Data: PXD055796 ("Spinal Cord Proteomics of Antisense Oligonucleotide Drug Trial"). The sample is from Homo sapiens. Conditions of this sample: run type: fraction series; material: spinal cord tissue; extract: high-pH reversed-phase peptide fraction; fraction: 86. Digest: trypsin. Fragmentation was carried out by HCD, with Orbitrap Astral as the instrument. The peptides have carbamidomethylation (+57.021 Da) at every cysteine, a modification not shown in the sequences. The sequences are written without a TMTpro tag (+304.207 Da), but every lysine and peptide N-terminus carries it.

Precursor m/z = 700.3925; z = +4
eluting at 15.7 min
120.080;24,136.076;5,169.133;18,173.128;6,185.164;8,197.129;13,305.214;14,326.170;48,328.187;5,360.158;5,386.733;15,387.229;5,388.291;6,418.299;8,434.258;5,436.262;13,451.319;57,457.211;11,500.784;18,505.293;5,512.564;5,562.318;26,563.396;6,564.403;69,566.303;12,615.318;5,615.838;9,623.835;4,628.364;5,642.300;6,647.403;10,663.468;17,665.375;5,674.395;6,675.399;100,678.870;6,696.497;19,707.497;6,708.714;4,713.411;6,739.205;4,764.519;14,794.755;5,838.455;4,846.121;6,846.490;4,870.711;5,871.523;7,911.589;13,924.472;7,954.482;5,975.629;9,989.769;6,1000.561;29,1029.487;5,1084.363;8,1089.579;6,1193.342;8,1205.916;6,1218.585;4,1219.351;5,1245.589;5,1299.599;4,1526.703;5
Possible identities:
1. AEGIPVEMVVIGDDSAFTVLK (prob. 0.99)
Modifications: only the fixed ones
Theoretical neutral mass: 2797.5433 Da
Error: -0.8 ppm
Protein: Triokinase/FMN cyclase (TKFC, Q3LXA3)
Protein positions: 127-147
Order not shown by the fragments: A1-E2, P5-V6, M8-I11, G12-A16
Fragment ions:
- 120.080: imm F
- 169.133: int PV-CO
- 197.129: int PV
- 305.214: tag ion
- 326.170: int PVE
- 360.158: int VEM
- 451.319: y1+
- 457.211: int PVEM
- 505.293: b2+
- 562.318: b3+
- 564.403: y2+
- 647.403: a4+
- 663.468: y3+
- 675.399: b4+
- 678.870: y10++
- 764.519: y4+
- 871.523: b6+
- 911.589: y5+
- 1000.561: b7+